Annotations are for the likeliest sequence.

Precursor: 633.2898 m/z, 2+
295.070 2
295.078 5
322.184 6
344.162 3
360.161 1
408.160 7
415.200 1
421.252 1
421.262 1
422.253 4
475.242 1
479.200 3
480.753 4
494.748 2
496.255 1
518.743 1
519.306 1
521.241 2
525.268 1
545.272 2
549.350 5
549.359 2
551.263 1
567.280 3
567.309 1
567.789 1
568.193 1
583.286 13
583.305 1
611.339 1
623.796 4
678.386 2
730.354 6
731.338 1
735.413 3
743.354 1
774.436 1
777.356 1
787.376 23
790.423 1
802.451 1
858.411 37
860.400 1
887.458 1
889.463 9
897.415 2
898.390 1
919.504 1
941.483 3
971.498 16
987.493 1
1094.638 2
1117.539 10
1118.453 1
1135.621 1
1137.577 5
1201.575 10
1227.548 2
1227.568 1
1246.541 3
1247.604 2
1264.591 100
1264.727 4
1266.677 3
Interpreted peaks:
- 496.255: y4+
- 583.286: y5+ +S
- 730.354: y6+ +F
- 787.376: y7+ +G
- 858.411: y8+ +A
- 971.498: y9+ +I
- 295.078: b2+ +M(ox)M(ox)
- 408.160: b3+ +I
- 479.200: b4+ +A
- 551.263: y10-NH3++
- 415.200: b4-CH4SO+
Peptide candidates:
#1 M(ox)M(ox)IAGFSAYSR 99%
PTMs: oxidation on M1 and oxidation on M2
Elemental formula: C54H84N14O17S2
Theoretical neutral mass: 1264.5580 Da
Explained intensity: 33%
From protein: Serine hydroxymethyltransferase (glyA, A0A3M7TFI4)
Residues the ladder does not order: A8-R11

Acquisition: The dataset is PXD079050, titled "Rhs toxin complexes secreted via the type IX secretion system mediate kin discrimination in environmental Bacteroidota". Sample from Chryseobacterium nematophagum. Recorded for this sample: material: culture supernatant (secreted proteins); time: overnight culture; extract: TCA precipitation. The peptides come from proteins digested with trypsin. The measurements were made on timsTOF HT.